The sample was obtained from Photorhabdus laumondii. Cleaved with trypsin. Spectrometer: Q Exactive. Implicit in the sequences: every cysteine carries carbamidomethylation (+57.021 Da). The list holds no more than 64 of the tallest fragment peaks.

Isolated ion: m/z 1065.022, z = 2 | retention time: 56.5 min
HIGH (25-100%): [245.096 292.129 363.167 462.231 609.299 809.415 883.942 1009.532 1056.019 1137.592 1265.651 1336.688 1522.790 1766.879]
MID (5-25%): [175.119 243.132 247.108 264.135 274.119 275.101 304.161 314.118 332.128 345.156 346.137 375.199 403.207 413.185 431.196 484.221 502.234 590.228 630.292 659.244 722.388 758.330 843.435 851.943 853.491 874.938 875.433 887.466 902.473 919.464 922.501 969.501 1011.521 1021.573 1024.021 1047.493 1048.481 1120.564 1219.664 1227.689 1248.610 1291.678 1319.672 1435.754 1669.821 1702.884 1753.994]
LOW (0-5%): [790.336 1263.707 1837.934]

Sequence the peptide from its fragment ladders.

Precursor m/z 1065.022 at 2+ works out to 2128.029 Da neutral mass.

We read the y series from the C-terminus, starting from water plus a proton (19.018):
y1 175.119: +156.101 = R
y2 304.161: +129.042 = E
y3 375.199: +71.038 = A
y4 462.231: +87.032 = S
y5 609.299: +147.068 = F
y6 722.388: +113.089 = L/I
y7 809.415: +87.027 = S
y8 922.501: +113.086 = L/I
y9 1009.532: +87.031 = S
y10 1137.592: +128.060 = Q
y11 1265.651: +128.059 = Q
y12 1336.688: +71.037 = A
y13 1435.754: +99.066 = V
y14 1522.790: +87.036 = S
y15 1669.821: +147.031 = M(+15.99)
y16 1766.879: +97.058 = P
Whole peptide (MH+) minus the last y ion: 362.16 = a stretch that the mass alone does not identify

We read the b series from the N-terminus, starting from a proton (1.007):
b2 292.129: +291.122 = perhaps Q + Y (order unknown)
b3 363.167: +71.038 = A

From these steps alone: [291.122]APM(ox)SVAQQSLSLFSAER. L stands for leucine or isoleucine, which have the same mass.

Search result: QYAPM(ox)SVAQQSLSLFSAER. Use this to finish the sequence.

QY weighs 291.122, for the gap of 291.122.
Peptide mass: 2128.026 Da (calculated).

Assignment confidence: high
Ion assignments:
- y1, 175.12
- int. PM(ox), 245.10
- a2, 264.14
- b2-H2O, 274.12
- b2-NH3, 275.10
- b2, 292.13
- y2, 304.16
- int. PM(ox)S-H2O, 314.12
- int. PM(ox)S, 332.13
- b3-H2O, 345.16
- b3-NH3, 346.14
- b3, 363.17
- y3, 375.20
- int. PM(ox)SV, 431.20
- y4, 462.23
- int. PM(ox)SVA, 502.23
- b5-NH3, 590.23
- y5, 609.30
- b6-CH4SO, 630.29
- y6, 722.39
- y7, 809.42
- y16-CH4SO++, 851.94
- y16-H2O++, 874.94
- y16-NH3++, 875.43
- y16++, 883.94
- y17-CH4SO++, 887.47
- y17++, 919.46
- y8, 922.50
- y9, 1009.53
- precursor-H2O++, 1056.02
- y10-NH3, 1120.56
- y10, 1137.59
- y11, 1265.65
- y12-NH3, 1319.67
- y12, 1336.69
- y13, 1435.75
- y14, 1522.79
- y15, 1669.82
- y16-CH4SO, 1702.88
- y16, 1766.88